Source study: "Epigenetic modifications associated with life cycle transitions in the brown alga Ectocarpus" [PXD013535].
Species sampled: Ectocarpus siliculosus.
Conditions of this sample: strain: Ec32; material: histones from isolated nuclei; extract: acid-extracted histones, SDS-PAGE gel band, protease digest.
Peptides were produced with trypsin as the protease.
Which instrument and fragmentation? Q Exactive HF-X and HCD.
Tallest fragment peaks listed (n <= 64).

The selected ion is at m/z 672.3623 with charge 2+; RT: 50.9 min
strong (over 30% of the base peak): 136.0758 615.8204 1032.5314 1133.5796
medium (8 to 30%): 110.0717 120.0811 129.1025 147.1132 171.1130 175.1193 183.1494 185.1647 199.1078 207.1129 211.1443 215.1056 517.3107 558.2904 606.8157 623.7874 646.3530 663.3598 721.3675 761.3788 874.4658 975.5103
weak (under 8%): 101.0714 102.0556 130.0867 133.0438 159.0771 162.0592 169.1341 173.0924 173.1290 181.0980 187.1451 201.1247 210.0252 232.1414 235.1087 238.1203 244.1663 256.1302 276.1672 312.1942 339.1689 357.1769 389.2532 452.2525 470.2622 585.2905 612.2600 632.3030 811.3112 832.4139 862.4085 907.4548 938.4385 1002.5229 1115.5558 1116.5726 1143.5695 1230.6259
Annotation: 175.1193 [y1 +R], 276.1672 [y2 +T], 389.2532 [y3 +I], 517.3107 [y4 +Q], 646.3530 [y5 +E], 761.3788 [y6 +D], 874.4658 [y7 +L], 975.5103 [y8 +T], 1032.5314 [y9 +G], 1133.5796 [y10 +T], 1230.6259 [y11 +P], 615.8204 [y11^2], 211.1443 [b2 +LP], 312.1942 [b3 +T], 470.2622 [b5 +GT], 558.2904 [y10-18^2], 606.8157 [y11-18^2], 452.2525 [b5-18], 938.4385 [b9-17], 183.1494 [a2], 663.3598 [parent-18^2], 159.0771 [int. TG], 171.1130 [int. PT-28], 181.0980 [int. PT-18], 199.1078 [int. PT], 238.1203 [int. PTG-18], 256.1302 [int. PTG], 357.1769 [int. PTGT], 585.2905 [int. PTGTLD], 101.0714 [immonium Q], 102.0556 [immonium E]
Suggested sequence: LPTGTLDEQITR (prob. 0.99)
Chemical formula: C57H98N16O21 | Monoisotopic mass: 1342.7092 Da | Precursor error: +0.6 ppm | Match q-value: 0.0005 | Protein: Uncharacterized protein (Esi_0103_0021, D8LCE7) | Observed mass: 1342.710 Da